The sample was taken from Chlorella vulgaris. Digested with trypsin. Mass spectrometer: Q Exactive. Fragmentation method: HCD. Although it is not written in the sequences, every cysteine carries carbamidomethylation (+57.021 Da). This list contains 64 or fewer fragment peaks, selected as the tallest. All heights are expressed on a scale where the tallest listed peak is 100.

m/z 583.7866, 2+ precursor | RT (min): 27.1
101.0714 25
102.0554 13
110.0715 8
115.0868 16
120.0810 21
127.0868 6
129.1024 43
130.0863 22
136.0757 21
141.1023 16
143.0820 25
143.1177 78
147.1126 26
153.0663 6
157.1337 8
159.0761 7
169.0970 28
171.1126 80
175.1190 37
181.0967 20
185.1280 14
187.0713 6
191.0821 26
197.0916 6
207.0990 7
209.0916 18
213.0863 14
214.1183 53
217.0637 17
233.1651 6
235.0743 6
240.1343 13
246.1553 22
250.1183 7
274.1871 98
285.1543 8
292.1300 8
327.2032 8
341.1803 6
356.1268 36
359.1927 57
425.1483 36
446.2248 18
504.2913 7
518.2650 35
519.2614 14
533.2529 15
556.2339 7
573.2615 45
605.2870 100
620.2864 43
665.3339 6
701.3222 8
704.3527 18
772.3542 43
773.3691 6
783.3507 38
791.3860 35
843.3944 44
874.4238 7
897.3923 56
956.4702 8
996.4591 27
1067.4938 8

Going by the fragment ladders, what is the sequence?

The precursor sits at m/z 583.7866 with charge 2+, so the neutral mass is 1165.559 Da.

Start at 19.018 (water plus a proton) and follow the y series from the C-terminus:
y1 147.1126: +128.0948 = K
y3 359.1927: +212.0801 = a gap consistent with D + P
y4 446.2248: +87.0321 = S
y5 533.2529: +87.0281 = S
y6 620.2864: +87.0335 = S
y7 783.3507: +163.0643 = Y
y8 897.3923: +114.0416 = N
y9 996.4591: +99.0668 = V
y10 1067.4938: +71.0347 = A
Step from the final y ion to the whole peptide (MH+): 99.07 = V

So far the sequence reads VAVNYSSS[gap 212.0801]K, with masses in place of the unread parts.

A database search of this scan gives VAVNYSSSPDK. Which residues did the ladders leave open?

PD weighs 212.080, for the gap of 212.0801.
Peptide mass: 1165.562 Da (calculated).

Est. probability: 99%
Peak assignments: y1-H2O 129.1024; y1-NH3 130.0863; imm Y 136.0757; a2 143.1177; y1 147.1126; b2 171.1126; AVN internal 285.1543; y3-H2O 341.1803; y3 359.1927; y4 446.2248; y5 533.2529; y6 620.2864; y7 783.3507; y8 897.3923; y9 996.4591; y10 1067.4938